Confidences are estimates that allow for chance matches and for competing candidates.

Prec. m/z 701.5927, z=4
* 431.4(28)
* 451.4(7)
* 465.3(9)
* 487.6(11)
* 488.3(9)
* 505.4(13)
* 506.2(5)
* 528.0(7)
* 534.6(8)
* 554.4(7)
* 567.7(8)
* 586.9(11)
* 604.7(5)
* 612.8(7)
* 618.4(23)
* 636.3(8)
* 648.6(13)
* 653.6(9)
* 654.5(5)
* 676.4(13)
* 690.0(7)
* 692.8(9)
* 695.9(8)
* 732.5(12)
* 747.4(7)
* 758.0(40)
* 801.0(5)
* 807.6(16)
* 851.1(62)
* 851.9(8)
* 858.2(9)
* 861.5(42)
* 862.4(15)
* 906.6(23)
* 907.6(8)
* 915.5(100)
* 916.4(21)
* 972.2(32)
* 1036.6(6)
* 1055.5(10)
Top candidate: [TMTpro]-SLLNEIESVYDEHQEQHSEGR
Certainty: very strong, 99%
Modifications: a TMTpro tag on the N-terminus | Elemental formula: C112[13C]7H184N32[15N]2O44 | Theoretical neutral mass: 2802.3381 Da | Share of listed intensity explained: 69% | Cleavages seen: 11 of 20 | Source protein: Paired amphipathic helix protein Sin3b (SIN3B, O75182) | Residues: 623-643 | Taxon: Homo sapiens | Observed mass: 2802.342 Da | Order not fixed by the main ion series: S1-L2, D11-E12, H13-E19, G20-R21
Labelled peaks: 451.4 -> y11^3+, 505.4 -> b2, 506.2 -> b2 isotope, 554.4 -> y9^2+, 567.7 -> y14^3+, 618.4 -> b3, 648.6 -> y16^3+, 676.4 -> y11^2+, 732.5 -> b4, 758.0 -> y12^2+, 807.6 -> y13^2+, 851.1 -> y14^2+, 858.2 -> b19^3+, 861.5 -> b5, 862.4 -> b5 isotope, 906.6 -> y15-H2O^2+, 915.5 -> y15^2+, 972.2 -> y16^2+, 1036.6 -> y17^2+

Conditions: The sample derives from Homo sapiens. Sample details: strain: neuroblastoma cell line expressing inducible ALK-BirA*; material: cells; extract: streptavidin pull-down of biotinylated proteins. Protein digestion was performed with trypsin. Recorded with CID fragmentation (instrument: Orbitrap Fusion Lumos). Expect fragment mass errors of up to 0.5 m/z.